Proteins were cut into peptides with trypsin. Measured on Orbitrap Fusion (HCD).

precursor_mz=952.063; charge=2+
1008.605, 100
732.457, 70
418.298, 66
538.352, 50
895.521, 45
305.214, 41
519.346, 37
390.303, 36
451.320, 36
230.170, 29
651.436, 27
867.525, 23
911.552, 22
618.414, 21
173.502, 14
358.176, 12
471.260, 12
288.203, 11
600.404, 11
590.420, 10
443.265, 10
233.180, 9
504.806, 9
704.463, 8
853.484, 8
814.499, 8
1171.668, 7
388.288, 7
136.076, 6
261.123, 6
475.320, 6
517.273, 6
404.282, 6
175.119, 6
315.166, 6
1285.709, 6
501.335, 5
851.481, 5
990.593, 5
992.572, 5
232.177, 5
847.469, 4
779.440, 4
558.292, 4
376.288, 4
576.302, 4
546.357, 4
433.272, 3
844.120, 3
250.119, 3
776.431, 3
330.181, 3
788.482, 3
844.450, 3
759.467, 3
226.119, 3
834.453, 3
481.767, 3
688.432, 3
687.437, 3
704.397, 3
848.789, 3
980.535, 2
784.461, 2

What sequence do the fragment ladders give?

The neutral mass of the precursor (m/z 952.063, 2+) is 1902.111 Da.

y series, read from the C-terminus, beginning at water plus a proton (19.018):
y1 451.320: +432.302 = K(+304.21)
y2 538.352: +87.032 = S
y3 651.436: +113.084 = L/I
y4 814.499: +163.063 = Y
y5 911.552: +97.053 = P
y6 1008.605: +97.053 = P
y7 1171.668: +163.063 = Y
y8 1285.709: +114.041 = N
The gap from the last y ion to the whole peptide (MH+) is 617.41, which corresponds to residues not identified by this step

Series: b; read from: N-terminus; start: a proton (1.007):
b1 418.298: +417.291 = L/I with the terminal +304.21
b2 519.346: +101.048 = T
b3 618.414: +99.068 = V
b4 732.457: +114.043 = N
b5 895.521: +163.064 = Y
b6 992.572: +97.051 = P

Calculated mass 1902.111 Da; matched peptide (+304.21)-ITVNYPPYISK(+304.21). The ladders do not distinguish L from I.

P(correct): 99%
Matched peaks: 451.320 y1, 538.352 y2, 651.436 y3, 814.499 y4, 911.552 y5, 1008.605 y6, 504.806 y6++, 1171.668 y7, 1285.709 y8, 418.298 b1, 519.346 b2, 618.414 b3, 732.457 b4, 895.521 b5, 992.572 b6, 990.593 y6-H2O, 501.335 b2-H2O, 600.404 b3-H2O, 390.303 a1, 590.420 a3, 704.463 a4, 867.525 a5, 261.123 internal-YP, 315.166 internal-TVN, 358.176 internal-YPP, 471.260 internal-PPYI, 558.292 internal-PPYIS, 136.076 imm(Y), 305.214 tag ion